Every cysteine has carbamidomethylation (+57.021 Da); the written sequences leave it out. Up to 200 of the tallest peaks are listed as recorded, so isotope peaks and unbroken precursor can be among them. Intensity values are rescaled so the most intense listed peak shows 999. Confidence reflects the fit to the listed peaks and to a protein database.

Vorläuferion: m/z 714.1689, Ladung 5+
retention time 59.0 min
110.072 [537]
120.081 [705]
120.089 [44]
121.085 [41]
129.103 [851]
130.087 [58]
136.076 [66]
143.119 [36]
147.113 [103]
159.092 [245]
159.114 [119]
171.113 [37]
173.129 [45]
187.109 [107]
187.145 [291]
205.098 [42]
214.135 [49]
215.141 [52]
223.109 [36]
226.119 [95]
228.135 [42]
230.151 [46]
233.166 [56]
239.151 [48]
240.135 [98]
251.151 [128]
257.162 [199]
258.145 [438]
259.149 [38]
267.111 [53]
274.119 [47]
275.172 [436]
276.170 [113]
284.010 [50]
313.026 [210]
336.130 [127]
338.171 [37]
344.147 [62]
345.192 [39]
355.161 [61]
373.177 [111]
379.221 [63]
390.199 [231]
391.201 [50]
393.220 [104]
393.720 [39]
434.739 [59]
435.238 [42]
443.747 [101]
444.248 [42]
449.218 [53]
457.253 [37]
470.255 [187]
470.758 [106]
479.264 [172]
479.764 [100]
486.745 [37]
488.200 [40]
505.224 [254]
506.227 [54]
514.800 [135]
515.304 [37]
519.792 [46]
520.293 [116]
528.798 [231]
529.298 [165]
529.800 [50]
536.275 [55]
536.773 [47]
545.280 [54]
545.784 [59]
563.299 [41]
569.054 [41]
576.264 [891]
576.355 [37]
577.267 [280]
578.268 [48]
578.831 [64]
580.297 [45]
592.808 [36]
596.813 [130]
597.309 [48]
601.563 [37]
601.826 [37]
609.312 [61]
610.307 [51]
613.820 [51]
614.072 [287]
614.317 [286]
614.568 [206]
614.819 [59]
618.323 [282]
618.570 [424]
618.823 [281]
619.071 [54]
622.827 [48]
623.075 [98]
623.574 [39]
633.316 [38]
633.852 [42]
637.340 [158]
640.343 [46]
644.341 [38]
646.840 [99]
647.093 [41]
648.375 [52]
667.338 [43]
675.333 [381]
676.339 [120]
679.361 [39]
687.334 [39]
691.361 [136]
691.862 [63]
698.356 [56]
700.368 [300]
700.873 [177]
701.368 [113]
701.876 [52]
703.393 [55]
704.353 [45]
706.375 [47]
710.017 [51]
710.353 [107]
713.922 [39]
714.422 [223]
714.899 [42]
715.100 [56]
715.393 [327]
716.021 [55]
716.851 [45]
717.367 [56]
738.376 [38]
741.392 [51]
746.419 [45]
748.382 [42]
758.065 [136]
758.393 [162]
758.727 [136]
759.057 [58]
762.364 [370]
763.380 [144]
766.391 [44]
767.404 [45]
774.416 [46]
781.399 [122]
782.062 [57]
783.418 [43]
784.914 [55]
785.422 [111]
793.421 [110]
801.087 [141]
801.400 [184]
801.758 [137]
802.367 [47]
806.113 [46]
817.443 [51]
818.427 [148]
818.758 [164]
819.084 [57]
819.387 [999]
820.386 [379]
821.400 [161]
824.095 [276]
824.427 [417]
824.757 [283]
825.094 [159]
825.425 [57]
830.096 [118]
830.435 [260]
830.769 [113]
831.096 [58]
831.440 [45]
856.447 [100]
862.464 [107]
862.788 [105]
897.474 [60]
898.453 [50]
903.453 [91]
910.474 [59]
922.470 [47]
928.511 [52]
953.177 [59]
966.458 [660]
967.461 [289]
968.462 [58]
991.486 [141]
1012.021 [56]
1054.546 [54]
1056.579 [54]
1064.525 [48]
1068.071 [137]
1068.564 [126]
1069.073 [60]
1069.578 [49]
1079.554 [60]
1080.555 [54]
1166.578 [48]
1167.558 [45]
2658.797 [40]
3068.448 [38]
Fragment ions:
ion	m/z
y1	147.113
y2	275.172
y3	390.199
y4	505.224
y5	576.264
y6	675.333
y6²⁺	338.171
y7	762.364
y8	819.387
y9	966.458
y10	1079.554
y11	1166.578
y13²⁺	716.851
y16²⁺	898.453
y17²⁺	991.486
b2	230.151
b6	648.375
b7	785.422
b7²⁺	393.220
b8²⁺	443.747
b9²⁺	479.264
b10	1056.579
b10²⁺	528.798
b13²⁺	700.368
b15²⁺	793.421
b19²⁺	1068.071
b20³⁺	758.065
b21³⁺	801.087
b22³⁺	830.096
y1-H2O	129.103
y1-NH3	130.087
y2-H2O	257.162
y2-NH3	258.145
y3-NH3	373.177
y4-NH3	488.200
y8-NH3	802.367
y15-NH3²⁺	821.400
b8-H2O²⁺	434.739
b9-H2O²⁺	470.255
b10-H2O²⁺	519.792
b12-H2O²⁺	633.852
b13-H2O²⁺	691.361
b14-NH3²⁺	741.392
b15-NH3²⁺	784.914
internal AV-CO	143.119
internal VS-CO	159.114
internal AV	171.113
internal VS	187.109
internal TI-CO	187.145
internal FG	205.098
internal TI	215.141
internal HL	251.151
internal HE	267.111
internal SW	274.119
internal VED	344.147
internal FGSV	391.201
H immonium	110.072
F immonium	120.081
W immonium	159.092
F immonium 13C	121.085
y2-NH3 13C	259.149
b7²⁺ 13C	393.720
b8-H2O²⁺ 13C	435.238
b8²⁺ 13C	444.248
b9-H2O²⁺ 13C	470.758
b9²⁺ 13C	479.764
y4 13C	506.227
b10²⁺ 13C	529.298
b10²⁺ 13C2	529.800
y5 13C	577.267
y5 13C2	578.268
y6 13C	676.339
b13-H2O²⁺ 13C	691.862
b13²⁺ 13C	700.873
b20³⁺ 13C	758.393
b20³⁺ 13C2	758.727
b20³⁺ 13C3	759.057
y8 13C	820.386
b22³⁺ 13C	830.435
b22³⁺ 13C2	830.769
b22³⁺ 13C3	831.096
y9 13C	967.461
y9 13C2	968.462
b19²⁺ 13C	1068.564
b19²⁺ 13C2	1069.073
b19²⁺ 13C3	1069.578
y10 13C	1080.555
Proposed sequence: KTIFTGHTAVVEDVSWHLLHESLFGSVADDQK
Estimated confidence: almost certain
Competing matches: -
PTMs: none
Mass error: +6.7 ppm
Backbone bonds with an ion: 22 of 31
Organism: Homo sapiens
Order not fixed by the main ion series: K1-T2, I3-G6, V11-D13, V14-S15, H17-L19

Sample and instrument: Organism: Homo sapiens. Fragmentation used: HCD.